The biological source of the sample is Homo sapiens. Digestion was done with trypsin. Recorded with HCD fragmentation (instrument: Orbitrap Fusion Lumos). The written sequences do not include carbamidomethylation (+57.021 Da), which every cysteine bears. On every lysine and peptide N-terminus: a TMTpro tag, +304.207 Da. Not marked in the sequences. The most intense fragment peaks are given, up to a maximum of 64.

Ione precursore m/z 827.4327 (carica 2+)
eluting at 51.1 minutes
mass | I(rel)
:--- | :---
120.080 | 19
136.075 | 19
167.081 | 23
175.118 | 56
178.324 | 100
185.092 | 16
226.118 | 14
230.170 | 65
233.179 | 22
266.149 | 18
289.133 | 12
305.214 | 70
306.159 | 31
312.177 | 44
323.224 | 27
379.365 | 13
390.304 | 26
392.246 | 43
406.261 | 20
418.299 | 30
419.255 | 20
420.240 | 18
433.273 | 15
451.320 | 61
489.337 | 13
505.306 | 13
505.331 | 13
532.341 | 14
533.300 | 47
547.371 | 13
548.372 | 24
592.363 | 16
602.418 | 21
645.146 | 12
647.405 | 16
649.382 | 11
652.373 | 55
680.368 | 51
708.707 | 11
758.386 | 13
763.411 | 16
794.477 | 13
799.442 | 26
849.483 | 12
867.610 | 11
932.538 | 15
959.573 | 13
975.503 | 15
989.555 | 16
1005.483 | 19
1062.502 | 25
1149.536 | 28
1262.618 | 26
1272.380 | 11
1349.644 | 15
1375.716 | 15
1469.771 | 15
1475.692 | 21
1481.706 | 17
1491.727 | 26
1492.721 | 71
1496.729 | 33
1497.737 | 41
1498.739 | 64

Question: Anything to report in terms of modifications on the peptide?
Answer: No modification to report.

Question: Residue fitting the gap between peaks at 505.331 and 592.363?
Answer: gap=87.032; residue=serine (S); residue mass=87.032

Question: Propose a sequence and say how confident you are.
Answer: SISGPSVGVMEMR - 0.99

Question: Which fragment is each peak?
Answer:
y1 175.118
y2-NH3 289.133
cleaved tag 305.214
y2 306.159
b1 392.246
b2 505.331
b3 592.363
b4 649.382
b7 932.538
b8 989.555
y9 1005.483
y10 1062.502
y11 1149.536
y12 1262.618